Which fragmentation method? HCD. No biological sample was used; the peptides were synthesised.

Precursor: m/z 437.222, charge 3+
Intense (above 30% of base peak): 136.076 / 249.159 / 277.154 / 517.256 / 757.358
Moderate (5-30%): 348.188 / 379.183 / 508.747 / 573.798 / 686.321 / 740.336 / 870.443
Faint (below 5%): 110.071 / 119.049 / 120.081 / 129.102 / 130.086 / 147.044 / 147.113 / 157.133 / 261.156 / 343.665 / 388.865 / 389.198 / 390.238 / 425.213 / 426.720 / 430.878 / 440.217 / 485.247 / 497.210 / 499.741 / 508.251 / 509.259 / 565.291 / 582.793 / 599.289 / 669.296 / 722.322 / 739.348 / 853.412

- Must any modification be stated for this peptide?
  Nope.

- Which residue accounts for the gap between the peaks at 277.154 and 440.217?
  The two peaks differ by 163.063; this matches tyrosine (Y), residue mass 163.063.

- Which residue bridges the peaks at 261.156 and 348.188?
  The observed gap, 87.032, agrees with the residue mass of serine (S), 87.032.

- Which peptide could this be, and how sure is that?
  YLYLASNHSNK
Match confidence: 0.99

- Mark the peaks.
  imm H (110.071), y1-18 (129.102), y1-17 (130.086), imm Y (136.076), y1 (147.113), a2 (249.159), y2 (261.156), b2 (277.154), y6(2+) (343.665), y3 (348.188), y7(2+) (379.183), int. LYL (390.238), y8-18(2+) (426.720), b3 (440.217), y4 (485.247), y9-18(2+) (508.251), y9-17(2+) (508.747), y9(2+) (517.256), y10(2+) (573.798), y5 (599.289), y6-17 (669.296), y6 (686.321), y7-18 (739.348), y7-17 (740.336), y7 (757.358), y8-17 (853.412), y8 (870.443)